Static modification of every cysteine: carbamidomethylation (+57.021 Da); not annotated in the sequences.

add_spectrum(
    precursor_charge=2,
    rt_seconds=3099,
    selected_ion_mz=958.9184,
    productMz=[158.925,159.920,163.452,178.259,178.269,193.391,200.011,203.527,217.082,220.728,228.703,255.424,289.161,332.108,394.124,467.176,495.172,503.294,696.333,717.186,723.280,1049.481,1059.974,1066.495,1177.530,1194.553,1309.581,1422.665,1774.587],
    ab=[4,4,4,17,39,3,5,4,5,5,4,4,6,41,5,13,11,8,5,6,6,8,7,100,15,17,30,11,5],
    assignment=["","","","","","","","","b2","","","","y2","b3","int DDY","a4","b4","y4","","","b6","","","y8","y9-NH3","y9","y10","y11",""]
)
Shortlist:
* TDDYLDQPCYE(me)TINR 85%
* another sequence or form 15%
Chemical formula: C81H121N21O31S; Calculated mass: 1915.8258 Da; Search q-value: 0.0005; Protein match: Rab GDP dissociation inhibitor (GDI2, A0A2I3MLM6); Residues: 194-208; Precursor neutral mass: 1915.822 Da; Residues whose order the peaks leave open: T1-D2, P8-E11, T12-I13, N14-R15

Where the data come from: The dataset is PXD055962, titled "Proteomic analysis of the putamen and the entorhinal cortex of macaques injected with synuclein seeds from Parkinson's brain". The sample: organism: Papio (baboon). Protease for the digest: trypsin. Fragmentation: HCD; instrument: Orbitrap Fusion Lumos.